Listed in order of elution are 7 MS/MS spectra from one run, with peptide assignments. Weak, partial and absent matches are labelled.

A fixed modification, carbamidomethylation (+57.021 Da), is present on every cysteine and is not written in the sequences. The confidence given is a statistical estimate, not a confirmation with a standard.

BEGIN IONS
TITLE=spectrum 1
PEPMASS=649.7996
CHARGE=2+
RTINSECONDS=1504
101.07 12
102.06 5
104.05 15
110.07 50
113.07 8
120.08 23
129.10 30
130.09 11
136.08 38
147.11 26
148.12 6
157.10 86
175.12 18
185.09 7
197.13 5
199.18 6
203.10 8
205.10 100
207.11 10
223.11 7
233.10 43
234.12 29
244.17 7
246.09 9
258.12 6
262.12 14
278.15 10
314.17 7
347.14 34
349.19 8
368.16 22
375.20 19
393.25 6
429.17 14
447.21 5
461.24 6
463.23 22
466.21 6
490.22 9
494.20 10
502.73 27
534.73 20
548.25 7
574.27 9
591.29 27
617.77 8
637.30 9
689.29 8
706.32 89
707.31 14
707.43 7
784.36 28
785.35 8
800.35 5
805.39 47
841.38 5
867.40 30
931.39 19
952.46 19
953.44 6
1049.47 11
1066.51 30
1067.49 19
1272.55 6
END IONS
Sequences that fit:
- TMNFVN(deam)QNAMK	almost certain, 98%
Formula: C54H87N15O18S2
Share of listed intensity explained: 54%
Precursor neutral mass: 1297.585 Da
Peak annotations: 101.07: imm(Q), 104.05: imm(M), 120.08: imm(F), 129.10: y1-H2O, 130.09: y1-NH3, 147.11: y1, 148.12: y1+i, 205.10: a2, 233.10: b2, 234.12: internal NF-CO, 246.09: internal MN, 262.12: internal NF, 278.15: y2, 347.14: b3, 349.19: y3, 429.17: internal N(deam)QNA, 463.23: y4, 494.20: b4, 574.27: y5-NH3, 591.29: y5, 689.29: y6-NH3, 706.32: y6, 805.39: y7, 952.46: y8, 1049.47: y9-NH3, 1066.51: y9

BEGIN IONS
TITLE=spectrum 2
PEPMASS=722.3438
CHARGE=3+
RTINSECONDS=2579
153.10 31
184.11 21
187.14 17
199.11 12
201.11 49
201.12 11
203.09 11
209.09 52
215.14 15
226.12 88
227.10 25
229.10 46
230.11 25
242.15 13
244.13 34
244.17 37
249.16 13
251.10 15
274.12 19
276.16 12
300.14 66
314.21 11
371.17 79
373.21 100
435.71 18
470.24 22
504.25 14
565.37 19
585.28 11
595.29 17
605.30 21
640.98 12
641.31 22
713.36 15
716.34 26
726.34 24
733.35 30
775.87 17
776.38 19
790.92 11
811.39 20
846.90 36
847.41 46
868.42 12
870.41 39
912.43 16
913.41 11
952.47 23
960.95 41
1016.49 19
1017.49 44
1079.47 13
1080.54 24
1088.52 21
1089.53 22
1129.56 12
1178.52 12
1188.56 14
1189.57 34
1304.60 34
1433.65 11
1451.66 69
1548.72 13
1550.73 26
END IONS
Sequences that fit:
- DKPMAAVFDTAFHQTMPEK via the M+1 peak	almost certain, 99%
Formula: C96H146N24O29S2
Share of listed intensity explained: 70%
Precursor neutral mass: 2164.010 Da (M+1 peak)
Peak annotations: 201.11: internal PM-CO, 203.09: internal MA, 226.12: b2-H2O, 227.10: b2-NH3, 229.10: internal PM, 230.11: internal QT, 242.15: internal AAV, 244.13: b2, 274.12: internal MAA, 276.16: y2, 300.14: internal PMA, 371.17: internal PMAA, 373.21: y3, 435.71: y7^2, 470.24: internal PMAAV, 504.25: y4, 595.29: y10^2, 605.30: y5, 713.36: b7, 716.34: b13^2, 726.34: y12^2, 733.35: y6, 775.87: y13^2, 811.39: y14^2, 846.90: y15^2, 870.41: y7, 912.43: y16^2, 960.95: y17^2, 1016.49: y18-NH3^2, 1017.49: y8, 1088.52: y9, 1089.53: y9+i, 1189.57: y10, 1304.60: y11, 1433.65: y12-H2O, 1451.66: y12, 1550.73: y13

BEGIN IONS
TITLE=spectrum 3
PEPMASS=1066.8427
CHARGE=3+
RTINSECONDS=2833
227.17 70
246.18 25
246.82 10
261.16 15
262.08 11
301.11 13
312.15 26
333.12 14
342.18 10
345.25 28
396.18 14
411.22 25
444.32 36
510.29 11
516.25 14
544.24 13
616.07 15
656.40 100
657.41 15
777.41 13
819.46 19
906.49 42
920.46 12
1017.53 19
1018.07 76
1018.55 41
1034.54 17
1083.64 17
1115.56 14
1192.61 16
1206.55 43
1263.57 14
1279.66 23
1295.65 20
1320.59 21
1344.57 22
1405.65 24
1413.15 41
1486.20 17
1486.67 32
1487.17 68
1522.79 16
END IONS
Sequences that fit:
- ILFGENINEEYSH(ox)DELSGTQSYPDVVVK	less likely, 35%
Precursor neutral mass: 3197.506 Da
Peak annotations: 227.17: b2, 246.18: y2, 261.16: internal LF, 301.11: internal GEN, 312.15: internal PDV, 342.18: internal NIN, 345.25: y3, 411.22: internal PDVV, 444.32: y4, 510.29: internal PDVVV, 656.40: y6, 819.46: y7, 906.49: y8, 1017.53: y9-NH3, 1034.54: y9, 1192.61: y11, 1206.55: y21^2, 1279.66: y12, 1320.59: b23^2, 1413.15: y25^2, 1486.67: y26^2, 1487.17: y26^2+i

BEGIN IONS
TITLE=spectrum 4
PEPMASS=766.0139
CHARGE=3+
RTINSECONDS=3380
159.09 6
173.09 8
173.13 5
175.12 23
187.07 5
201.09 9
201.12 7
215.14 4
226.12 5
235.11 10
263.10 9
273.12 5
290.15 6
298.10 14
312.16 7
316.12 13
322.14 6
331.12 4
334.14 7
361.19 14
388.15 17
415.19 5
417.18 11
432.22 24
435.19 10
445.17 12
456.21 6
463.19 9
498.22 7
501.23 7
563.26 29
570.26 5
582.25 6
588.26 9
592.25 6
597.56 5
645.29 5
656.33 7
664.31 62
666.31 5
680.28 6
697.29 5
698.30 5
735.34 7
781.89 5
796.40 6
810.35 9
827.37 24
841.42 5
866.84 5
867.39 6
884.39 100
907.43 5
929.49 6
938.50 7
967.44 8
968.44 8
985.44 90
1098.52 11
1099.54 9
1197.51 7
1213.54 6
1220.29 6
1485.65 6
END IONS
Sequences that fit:
- EADFFSIGTNDLTGYTMAADR via the M+1 peak	almost certain, 98%
Formula: C99H147N25O36S
Share of listed intensity explained: 78%
Precursor neutral mass: 2295.020 Da (M+1 peak)
Peak annotations: 173.09: a2, 173.13: internal SI-CO, 175.12: y1, 187.07: internal AD, 201.09: b2, 201.12: internal SI, 215.14: internal LT, 235.11: internal FS, 263.10: internal DF, 273.12: y2-NH3, 290.15: y2, 298.10: b3-H2O, 316.12: b3, 322.14: internal TGY, 331.12: internal TND, 334.14: internal ADF, 361.19: y3, 388.15: internal GTND, 415.19: y4-NH3, 432.22: y4, 435.19: a4, 445.17: b4-H2O, 463.19: b4, 563.26: y5, 664.31: y6, 697.29: b6, 810.35: b7, 827.37: y7, 867.39: b8, 884.39: y8, 967.44: y9-H2O, 968.44: b9, 985.44: y9, 1098.52: y10, 1197.51: b11, 1213.54: y11, 1485.65: y14

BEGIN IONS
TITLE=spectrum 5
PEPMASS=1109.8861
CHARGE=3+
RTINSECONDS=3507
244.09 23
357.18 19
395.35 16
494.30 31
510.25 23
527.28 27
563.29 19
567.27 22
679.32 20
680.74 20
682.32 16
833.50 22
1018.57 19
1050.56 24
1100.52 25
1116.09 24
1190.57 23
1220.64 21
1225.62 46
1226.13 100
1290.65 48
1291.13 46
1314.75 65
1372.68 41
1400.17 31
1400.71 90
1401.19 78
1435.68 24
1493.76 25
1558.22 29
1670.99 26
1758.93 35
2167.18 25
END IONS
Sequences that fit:
- VLENAGYEGYMLVEAEQDPAKANPLEYALK via the M+2 peak	about even, 60%
Precursor neutral mass: 3326.636 Da (M+2 peak)
Peak annotations: 357.18: internal LEN, 494.30: y4, 510.25: b5-NH3, 527.28: b5, 567.27: b6-NH3, 1018.57: y9, 1225.62: y22^2, 1226.13: y22^2+i, 1314.75: y12, 1400.17: y25^2, 1435.68: y26^2

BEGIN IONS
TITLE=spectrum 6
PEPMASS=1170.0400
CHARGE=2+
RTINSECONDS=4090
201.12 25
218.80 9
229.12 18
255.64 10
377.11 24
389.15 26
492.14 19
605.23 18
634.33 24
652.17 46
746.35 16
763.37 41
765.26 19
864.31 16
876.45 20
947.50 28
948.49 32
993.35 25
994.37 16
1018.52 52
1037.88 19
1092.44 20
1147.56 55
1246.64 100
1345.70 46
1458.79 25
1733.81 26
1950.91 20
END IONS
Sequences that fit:
- DICTDCDLVVEAAIENMEIK via the M+1 peak	almost certain, 99%
Formula: C96H160N24O37S3
Share of listed intensity explained: 74%
Precursor neutral mass: 2338.065 Da (M+1 peak)
Peak annotations: 201.12: a2, 229.12: b2, 377.11: internal CTD, 389.15: b3, 492.14: internal TDCD, 605.23: b5, 634.33: y5, 763.37: y6, 765.26: b6, 876.45: y7, 947.50: y8, 993.35: b8, 1018.52: y9, 1092.44: b9, 1147.56: y10, 1246.64: y11, 1345.70: y12, 1458.79: y13

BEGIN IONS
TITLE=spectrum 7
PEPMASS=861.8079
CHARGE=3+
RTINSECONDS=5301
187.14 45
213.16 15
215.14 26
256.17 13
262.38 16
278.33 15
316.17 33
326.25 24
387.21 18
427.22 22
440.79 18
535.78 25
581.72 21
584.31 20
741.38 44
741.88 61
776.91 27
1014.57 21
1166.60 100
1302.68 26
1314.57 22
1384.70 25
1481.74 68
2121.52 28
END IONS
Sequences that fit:
- TLETFIVLLAPFAPHISEELWR via the M+1 peak	about even, 60%
Precursor neutral mass: 2582.402 Da (M+1 peak)
Peak annotations: 187.14: a2, 213.16: internal IV, 215.14: b2, 316.17: internal APF, 326.25: internal IVL, 427.22: b4-H2O, 741.38: y12^2, 741.88: y12^2+i, 776.91: y13^2, 1166.60: y9, 1384.70: y11, 1481.74: y12

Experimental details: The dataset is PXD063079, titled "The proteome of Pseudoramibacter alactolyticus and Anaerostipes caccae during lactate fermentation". The study covers Anaerostipes caccae and Pseudoramibacter alactolyticus. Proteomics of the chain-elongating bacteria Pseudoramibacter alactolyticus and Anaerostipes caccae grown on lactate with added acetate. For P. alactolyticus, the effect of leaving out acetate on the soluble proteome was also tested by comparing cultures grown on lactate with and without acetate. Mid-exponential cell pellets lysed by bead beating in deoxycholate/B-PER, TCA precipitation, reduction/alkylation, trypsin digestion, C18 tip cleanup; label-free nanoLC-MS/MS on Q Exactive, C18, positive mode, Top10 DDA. The digest was prepared with trypsin. Instrument and fragmentation method: Q Exactive, HCD.